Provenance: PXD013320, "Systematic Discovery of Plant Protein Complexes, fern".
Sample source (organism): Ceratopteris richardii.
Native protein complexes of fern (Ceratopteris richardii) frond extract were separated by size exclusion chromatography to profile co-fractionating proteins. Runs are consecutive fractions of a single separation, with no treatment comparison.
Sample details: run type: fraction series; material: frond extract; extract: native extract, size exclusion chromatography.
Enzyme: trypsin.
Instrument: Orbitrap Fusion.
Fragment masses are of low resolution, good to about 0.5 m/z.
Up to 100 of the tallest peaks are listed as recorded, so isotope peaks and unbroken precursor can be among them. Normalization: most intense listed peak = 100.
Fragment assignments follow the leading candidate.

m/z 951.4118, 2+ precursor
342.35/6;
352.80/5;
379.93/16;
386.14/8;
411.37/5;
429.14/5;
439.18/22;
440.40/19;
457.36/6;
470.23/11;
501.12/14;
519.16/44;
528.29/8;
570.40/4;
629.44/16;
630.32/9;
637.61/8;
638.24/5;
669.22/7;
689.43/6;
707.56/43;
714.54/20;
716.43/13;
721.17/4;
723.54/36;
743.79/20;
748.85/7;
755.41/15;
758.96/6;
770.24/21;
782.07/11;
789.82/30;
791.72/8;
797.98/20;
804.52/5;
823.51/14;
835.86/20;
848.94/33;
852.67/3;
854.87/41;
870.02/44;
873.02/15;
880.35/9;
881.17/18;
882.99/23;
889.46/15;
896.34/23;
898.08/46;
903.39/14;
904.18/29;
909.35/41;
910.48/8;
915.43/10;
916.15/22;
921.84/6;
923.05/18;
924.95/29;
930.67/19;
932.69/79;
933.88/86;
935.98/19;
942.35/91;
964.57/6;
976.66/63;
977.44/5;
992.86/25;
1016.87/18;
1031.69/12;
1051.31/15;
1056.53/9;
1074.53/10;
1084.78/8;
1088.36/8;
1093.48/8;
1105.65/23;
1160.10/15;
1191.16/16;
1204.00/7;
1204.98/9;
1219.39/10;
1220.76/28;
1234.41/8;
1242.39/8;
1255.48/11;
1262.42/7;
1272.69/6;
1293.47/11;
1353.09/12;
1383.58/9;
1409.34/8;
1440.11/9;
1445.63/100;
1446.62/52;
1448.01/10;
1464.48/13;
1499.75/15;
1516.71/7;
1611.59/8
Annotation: 1445.63 [y12] | 942.35 [prec-H2O 2+] | 976.66 [y8] | 1446.62 [y12 13C] | 519.16 [y4] | 909.35 [b8-NH3] | 723.54 [y12 2+] | 1105.65 [y9] | 439.18 [b4-H2O] | 629.44 [y5-H2O] | 1499.75 [y13-NH3] | 1255.48 [b11] | 1219.39 [y10] | 1383.58 [b12] | 630.32 [y5-H2O 13C] | 386.14 [b3] | 910.48 [b8-NH3 13C] | 1516.71 [y13] | 758.96 [y13 2+] | 457.36 [b4] | 429.14 [a4]
Possible peptides:
1. QEQAPENEPMTQDEQK	99%
Formula: C76H120N22O33S; Calculated mass: 1900.8109 Da; Error: -1.0 ppm; Share of listed intensity explained: 31%; Source protein: Uncharacterized protein (KP509_34G055000, A0A8T2QK62); Organism: Ceratopteris richardii; Observed mass: 1900.809 Da; Order not fixed by the main ion series: Q1-Q3, P5-E6, P9-T11, D13-K16